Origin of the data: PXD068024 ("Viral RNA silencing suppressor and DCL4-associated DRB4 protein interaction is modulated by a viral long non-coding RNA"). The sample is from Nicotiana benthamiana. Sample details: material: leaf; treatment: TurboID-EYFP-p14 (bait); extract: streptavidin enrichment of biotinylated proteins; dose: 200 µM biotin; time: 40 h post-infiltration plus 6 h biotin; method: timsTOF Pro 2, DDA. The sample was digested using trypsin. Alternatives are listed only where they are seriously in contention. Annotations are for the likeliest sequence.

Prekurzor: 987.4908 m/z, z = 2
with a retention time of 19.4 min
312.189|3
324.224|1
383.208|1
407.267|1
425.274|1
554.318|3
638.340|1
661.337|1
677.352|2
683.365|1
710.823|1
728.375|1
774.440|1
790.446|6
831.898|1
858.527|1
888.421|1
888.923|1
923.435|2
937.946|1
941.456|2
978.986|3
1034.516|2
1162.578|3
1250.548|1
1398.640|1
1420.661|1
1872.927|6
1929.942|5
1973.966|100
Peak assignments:
* 677.35 = y6
* 790.45 = y7
* 1034.52 = y9
* 1162.58 = y10
* 1420.66 = y12
* 710.82 = y12^2+
* 831.90 = y14^2+
* 1872.93 = y16
* 312.19 = b3
* 425.27 = b4
* 554.32 = b5
* 683.37 = b6
* 407.27 = b4-18
* 923.44 = b8-17
* 978.99 = precursor-17^2+
* 1973.97 = precursor
Call: TPIIEEEQEDLRESTGK (0.99)
Elemental formula: C82H136N22O34
Mass error: +4.1 ppm
Cleavages seen: 9 of 16
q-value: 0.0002
Neutral mass: 1972.967 Da